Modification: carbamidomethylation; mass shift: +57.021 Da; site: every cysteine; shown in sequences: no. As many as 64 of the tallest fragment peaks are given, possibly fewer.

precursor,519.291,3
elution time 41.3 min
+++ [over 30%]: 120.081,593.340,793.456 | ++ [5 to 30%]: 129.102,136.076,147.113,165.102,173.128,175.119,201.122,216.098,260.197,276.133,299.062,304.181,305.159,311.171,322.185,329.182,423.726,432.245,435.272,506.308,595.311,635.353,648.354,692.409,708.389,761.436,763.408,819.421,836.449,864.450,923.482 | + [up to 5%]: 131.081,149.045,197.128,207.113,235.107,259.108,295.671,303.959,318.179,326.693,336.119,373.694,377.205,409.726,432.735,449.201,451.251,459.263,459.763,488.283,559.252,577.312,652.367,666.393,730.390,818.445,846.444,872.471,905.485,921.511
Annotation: 175.119 y(1) | 322.185 y(2) | 435.272 y(3) | 506.308 y(4) | 593.340 y(5) | 692.409 y(6) | 793.456 y(7) | 921.511 y(8) | 129.102 b(2) 2+ | 488.283 b(5) | 635.353 b(6) | 318.179 b(6) 2+ | 763.408 b(7) | 864.450 b(8) | 432.735 b(8) 2+ | 305.159 y(2)-NH3 | 373.694 b(7)-NH3 2+ | 846.444 b(8)-H2O | 423.726 b(8)-H2O 2+ | 207.113 int. SF-CO | 235.107 int. SF | 276.133 int. FQ | 120.081 immonium F
Top hit: KKGSSFQTVSALFR [0.99]
Calculated monoisotopic mass: 1554.8518 Da; Bonds covered: 10 of 13; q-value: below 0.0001; Precursor neutral mass: 1554.851 Da
Further peaks fit a co-eluting peptide: ISQLYGDLK (2+, m/z 518.79): 147.113 y(1) | 201.122 b(2) | 260.197 y(2) | 329.182 b(3) | 432.245 y(4) | 595.311 y(5) | 708.389 y(6) | 836.449 y(7) | 923.482 y(8)

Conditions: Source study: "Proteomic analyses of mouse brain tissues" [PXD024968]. The material is from Mus musculus. The proteins had been digested by trypsin. Acquisition: HCD on Q Exactive HF.